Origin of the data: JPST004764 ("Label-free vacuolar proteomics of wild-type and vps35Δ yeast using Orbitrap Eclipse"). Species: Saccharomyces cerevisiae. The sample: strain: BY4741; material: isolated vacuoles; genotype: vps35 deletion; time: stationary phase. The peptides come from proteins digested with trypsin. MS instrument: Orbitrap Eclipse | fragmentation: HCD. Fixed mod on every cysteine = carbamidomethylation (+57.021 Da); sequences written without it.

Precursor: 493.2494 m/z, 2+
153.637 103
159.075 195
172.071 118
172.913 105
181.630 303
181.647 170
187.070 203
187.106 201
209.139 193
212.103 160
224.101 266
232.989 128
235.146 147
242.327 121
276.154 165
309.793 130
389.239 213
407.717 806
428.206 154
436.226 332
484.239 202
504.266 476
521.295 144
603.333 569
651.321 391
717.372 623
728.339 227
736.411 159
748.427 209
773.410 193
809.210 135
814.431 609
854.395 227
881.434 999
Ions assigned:
172.071,b2
212.103,internal-PN
276.154,y2
389.239,y3
407.717,y7^2
436.226,y8^2
484.239,p-H2O^2
504.266,y4
603.333,y5
717.372,y6
814.431,y7
Peptide: NGPNVDLEK
Confidence: 0.99
PTMs: none
Elemental formula: C41H68N12O16
Calculated mass: 984.4876 Da
Precursor mass error: -3.4 ppm
Intensity explained: 46%
Backbone bonds with an ion: 7 of 8
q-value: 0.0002
Organism: Saccharomyces cerevisiae
Observed mass: 984.484 Da
Residues whose order the peaks leave open: E8-K9